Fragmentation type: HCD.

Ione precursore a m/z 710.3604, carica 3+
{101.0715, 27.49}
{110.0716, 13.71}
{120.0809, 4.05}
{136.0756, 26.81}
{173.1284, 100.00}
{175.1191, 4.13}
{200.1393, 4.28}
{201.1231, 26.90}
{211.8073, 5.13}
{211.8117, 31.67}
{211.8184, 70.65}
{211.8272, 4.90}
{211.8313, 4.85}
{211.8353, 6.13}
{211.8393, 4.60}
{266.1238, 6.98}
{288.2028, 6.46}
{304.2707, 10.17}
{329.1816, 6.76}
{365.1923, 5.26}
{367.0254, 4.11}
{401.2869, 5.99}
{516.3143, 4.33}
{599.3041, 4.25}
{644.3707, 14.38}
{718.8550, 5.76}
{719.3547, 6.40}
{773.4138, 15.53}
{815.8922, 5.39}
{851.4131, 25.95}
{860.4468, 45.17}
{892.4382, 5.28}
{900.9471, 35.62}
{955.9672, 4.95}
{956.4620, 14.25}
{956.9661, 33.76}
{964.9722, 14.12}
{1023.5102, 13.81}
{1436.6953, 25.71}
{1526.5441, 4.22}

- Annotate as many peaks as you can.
  imm. Q	101.0715
imm. H	110.0716
imm. Y	136.0756
a2	173.1284
y1	175.1191
b2	201.1231
int AGH	266.1238
y2	288.2028
b3	329.1816
int VAGH	365.1923
y3	401.2869
y4	516.3143
y5	644.3707
y13++	718.8550
y13++ isotope	719.3547
y6	773.4138
y15++	815.8922
y16++	851.4131
y7	860.4468
y17-NH3++	892.4382
y17++	900.9471
y18-H2O++	955.9672
y18-NH3++	956.4620
y18++	964.9722
y8	1023.5102
y13	1436.6953

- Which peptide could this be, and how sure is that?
  SLQVAGHPAGSTYSEQDILR
Posterior probability: 99%

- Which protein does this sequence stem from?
  Autism susceptibility gene 2 protein (AUTS2, Q8WXX7), residues 476 to 495.

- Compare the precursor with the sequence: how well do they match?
  The calculated m/z is 710.3589, so the error is +2.1 ppm.